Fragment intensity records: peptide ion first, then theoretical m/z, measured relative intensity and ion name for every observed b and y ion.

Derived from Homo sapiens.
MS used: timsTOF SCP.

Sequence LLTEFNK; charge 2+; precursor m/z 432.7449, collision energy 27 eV
227.175; 40% b_2
261.156; 83% y_2
408.224; 56% y_3
537.267; 62% y_4
638.314; 100% y_5
751.398; 76% y_6

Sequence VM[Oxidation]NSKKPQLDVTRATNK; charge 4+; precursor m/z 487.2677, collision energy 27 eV
579.303; 100% b_10(2+)
621.844; 68% y_11(2+)
685.891; 56% y_12(2+)
690.389; 47% y_6
789.458; 22% y_7
904.485; 67% y_8
929.487; 58% b_8
1017.569; 32% y_9

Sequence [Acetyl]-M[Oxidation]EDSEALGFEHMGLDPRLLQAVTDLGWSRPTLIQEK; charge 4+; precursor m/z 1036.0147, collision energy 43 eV
276.155; 58% y_2
404.214; 56% y_3
434.123; 65% b_3
492.795; 92% y_8(2+)
521.155; 44% b_4
650.197; 45% b_5
714.404; 100% y_12(2+)
721.234; 31% b_6
834.319; 43% b_7
891.340; 35% b_8
971.523; 89% y_17(2+)
1084.607; 6% y_19(2+)

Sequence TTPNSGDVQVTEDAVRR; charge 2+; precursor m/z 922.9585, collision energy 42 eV
501.326; 75% y_4
558.252; 85% b_6
616.353; 100% y_5
673.279; 27% b_7

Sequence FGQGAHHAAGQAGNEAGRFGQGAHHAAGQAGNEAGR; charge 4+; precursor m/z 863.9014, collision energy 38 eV
430.204; 22% y_9(2+)
569.771; 48% y_12(2+)
598.273; 47% b_6
603.284; 28% y_6
674.322; 61% y_7
735.332; 31% b_7
781.348; 36% b_17(2+)
859.399; 100% b_18(2+)
859.402; 27% y_9
877.406; 30% b_9
930.439; 36% y_10

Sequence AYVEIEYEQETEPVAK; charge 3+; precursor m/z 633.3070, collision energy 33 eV
317.218; 32% y_3
414.271; 73% y_4
451.235; 100% y_8(2+)
463.219; 82% b_4
543.314; 45% y_5
576.303; 40% b_5
644.361; 66% y_6
705.345; 8% b_6
773.404; 86% y_7
868.409; 48% b_7
901.463; 52% y_8
1322.611; 37% y_11

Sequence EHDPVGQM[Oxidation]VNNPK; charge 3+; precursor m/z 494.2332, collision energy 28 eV
382.136; 100% b_3
472.251; 42% y_4
479.188; 14% b_4
635.278; 74% b_6
718.355; 91% y_6
763.337; 79% b_7